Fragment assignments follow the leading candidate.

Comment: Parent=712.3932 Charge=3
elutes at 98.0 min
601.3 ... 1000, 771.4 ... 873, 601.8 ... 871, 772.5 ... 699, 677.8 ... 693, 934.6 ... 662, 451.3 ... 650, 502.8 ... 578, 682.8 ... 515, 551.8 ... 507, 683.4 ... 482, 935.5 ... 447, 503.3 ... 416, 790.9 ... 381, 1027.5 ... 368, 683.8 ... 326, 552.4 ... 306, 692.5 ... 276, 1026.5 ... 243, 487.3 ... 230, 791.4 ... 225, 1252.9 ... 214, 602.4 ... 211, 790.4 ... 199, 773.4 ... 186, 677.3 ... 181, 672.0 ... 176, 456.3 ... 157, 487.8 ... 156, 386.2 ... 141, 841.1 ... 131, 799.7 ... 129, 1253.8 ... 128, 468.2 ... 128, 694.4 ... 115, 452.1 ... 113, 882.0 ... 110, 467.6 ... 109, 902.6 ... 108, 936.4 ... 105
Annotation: y4 456.3; y7 771.4; y8 934.6; y8²⁺ 468.2; b4 692.5; b6 902.6; b8²⁺ 551.8; b9²⁺ 601.3; b10²⁺ 682.8; y8 isotope 935.5
Rank 1: (+304.21)-LGGC(+57.02)PLAEVYPFAPLAR (90%)
Mods: a TMTpro tag on the N-terminus and carbamidomethylation on C4
Formula: C93[13C]7H156N22[15N]2O25S
Theoretical neutral mass: 2134.1570 Da
Precursor mass error: +0.4 ppm
Intensity explained: 34%
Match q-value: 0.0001
Source protein: Diacylglycerol O-acyltransferase (KY5_7376, A0A291QLP0)
Taxon: Streptomyces formicae
Observed mass: 2134.158 Da
Order taken from the database: L1-C4, P5-L6, A7-E8, P11-A13, P14-R17

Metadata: Organism of origin: Streptomyces formicae. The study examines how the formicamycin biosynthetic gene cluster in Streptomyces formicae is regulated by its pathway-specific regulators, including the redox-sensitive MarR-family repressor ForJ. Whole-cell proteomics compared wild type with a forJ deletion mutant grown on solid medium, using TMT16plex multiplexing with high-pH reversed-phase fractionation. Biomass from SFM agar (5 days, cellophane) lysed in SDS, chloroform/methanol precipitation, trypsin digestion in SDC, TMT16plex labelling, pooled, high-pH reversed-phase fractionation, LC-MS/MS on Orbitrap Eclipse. Sample conditions: material: whole-cell biomass; medium: SFM agar; time: 5 days growth. Protease used: trypsin. MS2 spectra: CID, acquired on Orbitrap Eclipse. Expect fragment mass errors of up to 0.5 m/z.